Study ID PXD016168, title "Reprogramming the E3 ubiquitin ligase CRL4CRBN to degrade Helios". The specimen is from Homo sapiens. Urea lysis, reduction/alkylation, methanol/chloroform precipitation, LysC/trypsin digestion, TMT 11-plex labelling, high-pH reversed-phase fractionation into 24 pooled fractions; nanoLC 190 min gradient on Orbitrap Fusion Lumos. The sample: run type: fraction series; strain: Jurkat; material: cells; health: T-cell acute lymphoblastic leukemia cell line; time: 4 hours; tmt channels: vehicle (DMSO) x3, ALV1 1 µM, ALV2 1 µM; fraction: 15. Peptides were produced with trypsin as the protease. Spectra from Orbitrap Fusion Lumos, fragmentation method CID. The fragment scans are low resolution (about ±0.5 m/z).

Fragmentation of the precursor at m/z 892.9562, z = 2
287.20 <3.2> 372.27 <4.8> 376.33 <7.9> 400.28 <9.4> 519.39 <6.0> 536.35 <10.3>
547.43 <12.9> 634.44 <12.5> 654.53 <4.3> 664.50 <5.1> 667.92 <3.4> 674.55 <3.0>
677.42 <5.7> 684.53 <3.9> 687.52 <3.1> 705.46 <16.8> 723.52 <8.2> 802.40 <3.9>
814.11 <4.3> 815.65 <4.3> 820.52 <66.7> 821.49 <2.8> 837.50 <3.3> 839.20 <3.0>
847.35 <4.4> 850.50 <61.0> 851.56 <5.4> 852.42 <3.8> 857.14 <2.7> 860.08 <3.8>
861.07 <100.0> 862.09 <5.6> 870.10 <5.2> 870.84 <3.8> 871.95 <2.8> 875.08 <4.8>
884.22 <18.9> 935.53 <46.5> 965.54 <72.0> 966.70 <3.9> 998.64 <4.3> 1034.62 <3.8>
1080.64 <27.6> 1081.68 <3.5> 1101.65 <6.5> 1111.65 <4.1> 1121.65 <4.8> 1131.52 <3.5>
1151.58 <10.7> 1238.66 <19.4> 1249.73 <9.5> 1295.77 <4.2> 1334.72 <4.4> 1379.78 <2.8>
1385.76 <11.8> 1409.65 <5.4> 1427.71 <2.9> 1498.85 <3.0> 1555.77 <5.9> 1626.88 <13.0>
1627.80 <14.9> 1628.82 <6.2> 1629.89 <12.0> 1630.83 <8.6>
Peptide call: [TMT6plex]-GLFSAN[Deamidated]DWQC[Carbamidomethyl]K[TMT6plex]
Chance of being right: 99%
Elemental formula: C74[13C]8H123N17[15N]2O23S
Bond coverage: 10 of 10
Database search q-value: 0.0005
Residues the ladder does not order: none
Explained peaks: 287.20 b1, 372.27 a2, 376.33 y1, 400.28 b2, 536.35 y2, 547.43 b3, 634.44 b4, 664.50 y3, 687.52 b5-H2O, 705.46 b5, 802.40 b6-H2O, 820.52 b6, 821.49 b6 iso1, 850.50 y4, 851.56 y4 iso1, 884.22 precursor-H2O++, 935.53 b7, 965.54 y5, 966.70 y5 iso1, 1080.64 y6, 1081.68 y6 iso1, 1121.65 b8, 1151.58 y7, 1238.66 y8, 1249.73 b9, 1385.76 y9, 1409.65 b10, 1498.85 y10